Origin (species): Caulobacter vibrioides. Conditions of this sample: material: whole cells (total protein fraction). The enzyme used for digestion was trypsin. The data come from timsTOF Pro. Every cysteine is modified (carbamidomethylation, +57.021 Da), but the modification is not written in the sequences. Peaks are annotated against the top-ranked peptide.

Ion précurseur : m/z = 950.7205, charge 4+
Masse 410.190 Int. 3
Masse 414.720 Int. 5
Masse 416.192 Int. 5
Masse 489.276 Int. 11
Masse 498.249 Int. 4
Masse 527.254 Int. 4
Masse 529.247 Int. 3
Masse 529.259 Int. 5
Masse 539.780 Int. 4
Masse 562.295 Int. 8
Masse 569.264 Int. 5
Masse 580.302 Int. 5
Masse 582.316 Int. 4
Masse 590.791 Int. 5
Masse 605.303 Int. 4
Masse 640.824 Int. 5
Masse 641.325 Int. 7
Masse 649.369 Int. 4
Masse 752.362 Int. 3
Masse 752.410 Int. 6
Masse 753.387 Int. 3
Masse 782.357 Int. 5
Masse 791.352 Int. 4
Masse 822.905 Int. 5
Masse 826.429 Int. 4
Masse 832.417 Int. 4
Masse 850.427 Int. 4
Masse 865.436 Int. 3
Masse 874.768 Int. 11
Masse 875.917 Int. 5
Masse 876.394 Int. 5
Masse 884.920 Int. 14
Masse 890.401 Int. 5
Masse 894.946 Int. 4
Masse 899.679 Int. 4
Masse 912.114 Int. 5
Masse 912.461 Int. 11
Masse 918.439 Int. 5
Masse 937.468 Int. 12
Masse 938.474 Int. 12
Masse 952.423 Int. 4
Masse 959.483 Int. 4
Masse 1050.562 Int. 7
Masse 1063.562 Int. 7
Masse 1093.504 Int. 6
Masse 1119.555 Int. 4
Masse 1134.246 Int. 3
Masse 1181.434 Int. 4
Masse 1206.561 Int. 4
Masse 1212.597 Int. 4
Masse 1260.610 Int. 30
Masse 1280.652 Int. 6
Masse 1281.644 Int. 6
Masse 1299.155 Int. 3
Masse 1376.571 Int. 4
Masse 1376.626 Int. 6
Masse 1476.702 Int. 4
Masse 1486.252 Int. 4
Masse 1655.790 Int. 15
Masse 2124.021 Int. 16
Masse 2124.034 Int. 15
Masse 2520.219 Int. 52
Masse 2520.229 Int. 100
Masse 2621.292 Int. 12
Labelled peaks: 489.28 = y5, 832.42 = y8, 1093.50 = y10, 1206.56 = y11, 884.92 = y16²⁺, 2124.03 = y19, 2520.23 = y23, 1260.61 = y23²⁺, 2621.29 = y24, 580.30 = b7, 937.47 = b11, 1050.56 = b12, 1280.65 = b14, 875.92 = y16-H2O²⁺, 876.39 = y16-NH3²⁺, 562.30 = b7-H2O, 938.47 = b11+i, 1281.64 = b14+i
Likeliest peptide: ATGPGPVTAGQIETPADIEILNPDHVLCTLDDGASVR, 90%
Modifications: only the fixed ones; Monoisotopic mass: 3798.8734 Da; Precursor error: -5.4 ppm; Backbone bonds with an ion: 11 of 36; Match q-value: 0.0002; Species: Caulobacter vibrioides; Precursor neutral mass: 3798.853 Da; Order taken from the database: A1-V7, T8-Q11, P15-I18, E19-L21, N22-V26, C28-T29, L30-D32, G33-R37